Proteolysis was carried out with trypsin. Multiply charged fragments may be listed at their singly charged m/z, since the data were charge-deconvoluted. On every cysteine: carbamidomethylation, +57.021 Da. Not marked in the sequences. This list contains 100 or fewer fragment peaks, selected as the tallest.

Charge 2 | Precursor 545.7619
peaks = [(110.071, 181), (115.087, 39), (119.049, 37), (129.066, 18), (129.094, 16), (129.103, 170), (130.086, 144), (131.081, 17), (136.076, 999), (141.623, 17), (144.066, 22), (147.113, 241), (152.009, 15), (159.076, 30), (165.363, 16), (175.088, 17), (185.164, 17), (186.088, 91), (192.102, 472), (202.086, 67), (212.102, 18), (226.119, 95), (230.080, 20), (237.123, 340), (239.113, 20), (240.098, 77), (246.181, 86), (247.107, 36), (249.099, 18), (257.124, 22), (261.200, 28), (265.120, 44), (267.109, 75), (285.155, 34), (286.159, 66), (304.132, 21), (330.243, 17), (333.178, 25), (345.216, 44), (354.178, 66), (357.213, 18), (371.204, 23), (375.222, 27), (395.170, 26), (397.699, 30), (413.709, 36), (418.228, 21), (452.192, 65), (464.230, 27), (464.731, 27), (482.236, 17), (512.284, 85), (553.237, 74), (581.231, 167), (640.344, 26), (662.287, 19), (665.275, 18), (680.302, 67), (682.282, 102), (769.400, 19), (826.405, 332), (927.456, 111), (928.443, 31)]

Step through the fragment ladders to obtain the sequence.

The precursor ion (m/z 545.7619, charge 2+) has a neutral mass of 1089.509 Da.

Reading from the C-terminal end, the y series starts at water plus a proton (19.018):
y1 147.113: +128.095 = K
y2 246.181: +99.068 = V
y3 375.222: +129.041 = E
y4 512.284: +137.062 = H
y5 640.344: +128.060 = Q
y(n) 826.405: +186.061 = possibly W, or A + D, or E + G (order not shown)
y(n) 927.456: +101.051 = T
Between the last y ion and the whole peptide (MH+): 163.06 = Y

Combined: YT<186.061>QHEVK. These steps give only the mass of each gap.

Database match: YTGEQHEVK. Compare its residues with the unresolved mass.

The gap of 186.061 is GE, calculated 186.064.
Whole peptide: calculated 1089.509 Da, measured 1089.509.

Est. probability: 99%
Peak assignments: y1 147.11, y2 246.18, y3 375.22, y4 512.28, y5 640.34, y7 826.41, y7++ 413.71, y8 927.46, y8++ 464.23, b2 265.12, y1-H2O 129.10, y1-NH3 130.09, y3-H2O 357.21, b2-H2O 247.11, b3-H2O 304.13, a2 237.12, TG-CO internal 131.08, TG internal 159.08, HE-CO internal 239.11, HE-H2O internal 249.10, HE internal 267.11, EQH internal 395.17, GEQH internal 452.19, H immonium 110.07, Y immonium 136.08, y8++ isotope 464.73